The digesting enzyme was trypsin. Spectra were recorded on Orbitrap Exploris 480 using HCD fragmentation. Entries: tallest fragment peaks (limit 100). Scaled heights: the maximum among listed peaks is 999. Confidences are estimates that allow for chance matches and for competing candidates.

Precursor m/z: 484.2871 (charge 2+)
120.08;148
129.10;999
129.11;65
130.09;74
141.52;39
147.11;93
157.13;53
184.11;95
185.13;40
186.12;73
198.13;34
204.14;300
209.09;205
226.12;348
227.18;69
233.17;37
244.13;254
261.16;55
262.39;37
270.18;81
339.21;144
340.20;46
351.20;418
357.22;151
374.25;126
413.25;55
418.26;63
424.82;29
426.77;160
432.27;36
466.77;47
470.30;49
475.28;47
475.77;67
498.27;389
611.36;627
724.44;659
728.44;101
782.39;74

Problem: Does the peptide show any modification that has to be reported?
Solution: No.

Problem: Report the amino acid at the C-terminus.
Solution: Lysine [K].

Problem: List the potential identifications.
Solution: DKLLFFGK
Probability: 0.99

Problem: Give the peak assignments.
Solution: 120.08 [Imm-F], 129.10 [y1-H2O], 130.09 [y1-NH3], 147.11 [y1], 186.12 [y2-H2O], 204.14 [y2], 226.12 [b2-H2O], 227.18 [LL internal], 233.17 [LF-CO internal], 244.13 [b2], 261.16 [LF internal], 339.21 [b3-H2O], 351.20 [y3], 357.22 [b3], 374.25 [LLF internal], 418.26 [y7-NH3²⁺], 426.77 [y7²⁺], 470.30 [b4], 475.28 [p-H2O²⁺], 475.77 [p-NH3²⁺], 498.27 [y4], 611.36 [y5], 724.44 [y6]

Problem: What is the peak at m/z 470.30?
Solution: That's b4 at m/z 470.30, in other words the first 4 residues (DKLL), charge 1+.